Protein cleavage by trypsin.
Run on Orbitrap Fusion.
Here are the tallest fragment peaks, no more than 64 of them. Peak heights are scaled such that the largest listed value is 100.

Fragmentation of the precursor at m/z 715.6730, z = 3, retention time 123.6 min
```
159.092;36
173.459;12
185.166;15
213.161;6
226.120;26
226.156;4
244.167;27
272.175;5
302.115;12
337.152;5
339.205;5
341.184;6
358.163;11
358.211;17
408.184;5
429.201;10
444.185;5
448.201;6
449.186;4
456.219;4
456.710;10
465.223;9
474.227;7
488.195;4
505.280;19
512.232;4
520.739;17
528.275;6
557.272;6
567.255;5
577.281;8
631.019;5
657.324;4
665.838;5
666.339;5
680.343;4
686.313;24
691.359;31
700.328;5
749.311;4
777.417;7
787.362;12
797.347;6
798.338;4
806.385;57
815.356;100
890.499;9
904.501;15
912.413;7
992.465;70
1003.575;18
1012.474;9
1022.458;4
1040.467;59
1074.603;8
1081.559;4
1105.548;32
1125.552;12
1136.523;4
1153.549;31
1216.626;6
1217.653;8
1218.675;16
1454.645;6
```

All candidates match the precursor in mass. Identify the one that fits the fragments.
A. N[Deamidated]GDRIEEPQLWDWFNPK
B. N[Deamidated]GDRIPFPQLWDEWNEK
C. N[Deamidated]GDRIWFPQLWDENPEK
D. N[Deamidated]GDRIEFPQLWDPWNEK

A, i.e. N[Deamidated]GDRIEEPQLWDWFNPK. Matched b and y ions by option: 20 for A, 2 for B, 2 for C and 3 for D.

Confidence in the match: 95%
Assigned peaks:
244.17 → y2
358.21 → y3
505.28 → y4
691.36 → y5
806.39 → y6
992.47 → y7
1105.55 → y8
665.84 → y10^2
444.19 → b4
557.27 → b5
686.31 → b6
815.36 → b7
408.18 → b7^2
912.41 → b8
456.71 → b8^2
1040.47 → b9
520.74 → b9^2
1153.55 → b10
577.28 → b10^2
1454.65 → b12
226.16 → y2-18
341.18 → y3-17
657.32 → y10-17^2
797.35 → b7-18
798.34 → b7-17
448.20 → b8-17^2
1022.46 → b9-18
512.23 → b9-17^2
1136.52 → b10-17
787.36 → a7
1012.47 → a9
1125.55 → a10
226.12 → PQ internal
302.12 → WD internal
339.21 → PQL internal
449.19 → DWF internal
488.20 → WDW internal
528.28 → RIEE internal
159.09 → immonium W
666.34 → y10^2 isotope